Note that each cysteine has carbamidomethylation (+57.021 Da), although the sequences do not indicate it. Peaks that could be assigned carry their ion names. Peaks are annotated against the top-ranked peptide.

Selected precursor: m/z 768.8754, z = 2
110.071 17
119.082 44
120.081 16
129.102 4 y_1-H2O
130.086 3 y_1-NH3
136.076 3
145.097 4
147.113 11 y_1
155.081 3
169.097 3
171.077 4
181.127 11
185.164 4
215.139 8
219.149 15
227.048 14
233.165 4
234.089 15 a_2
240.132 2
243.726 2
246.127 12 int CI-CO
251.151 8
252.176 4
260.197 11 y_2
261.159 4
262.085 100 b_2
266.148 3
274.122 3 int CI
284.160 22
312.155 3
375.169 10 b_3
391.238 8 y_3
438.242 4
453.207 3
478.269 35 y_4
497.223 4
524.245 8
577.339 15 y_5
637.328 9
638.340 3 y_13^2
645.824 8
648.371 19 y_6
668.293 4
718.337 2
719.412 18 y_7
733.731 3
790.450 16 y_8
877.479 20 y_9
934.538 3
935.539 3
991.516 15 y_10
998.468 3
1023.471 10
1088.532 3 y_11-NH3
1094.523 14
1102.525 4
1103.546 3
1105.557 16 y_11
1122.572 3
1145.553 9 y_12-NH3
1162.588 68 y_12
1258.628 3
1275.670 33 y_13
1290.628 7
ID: TCIGNNSAAAVSMLK (0.99)
PTMs: only the fixed ones | Mass error: -4.8 ppm | Intensity explained: 60% | Protein match: Proteasome subunit alpha type-4 (PSMA4, P25789) | Residues: 162-176 | Order not shown by the fragments: T1-C2

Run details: Taxon: Homo sapiens. Experimental condition: strain: HCA2-hTert; material: primary fibroblasts; genotype: ATG7 knockout; treatment: heavy SILAC labeling (13C6 Arg, 13C6 Lys); time: 4 days of labeling; medium: SILAC MEM with 15% dialyzed FBS; setting: confluent quiescent culture. The technique used to fragment the peptides was HCD.